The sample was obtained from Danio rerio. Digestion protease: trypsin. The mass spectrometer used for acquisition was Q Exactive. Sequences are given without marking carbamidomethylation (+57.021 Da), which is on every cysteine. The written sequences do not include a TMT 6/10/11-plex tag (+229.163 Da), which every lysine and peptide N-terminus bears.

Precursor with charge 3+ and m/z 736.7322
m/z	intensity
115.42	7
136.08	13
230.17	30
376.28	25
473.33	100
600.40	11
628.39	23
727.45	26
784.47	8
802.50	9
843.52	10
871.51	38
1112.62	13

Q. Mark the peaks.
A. 376.28 y1, 473.33 y2, 628.39 b4, 727.45 b5, 784.47 b6, 871.51 b7, 1112.62 b10, 600.40 a4, 843.52 a7, 136.08 imm(Y), 230.17 cleaved tag

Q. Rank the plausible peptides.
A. LDGLVGSPSGYMESLPK - very high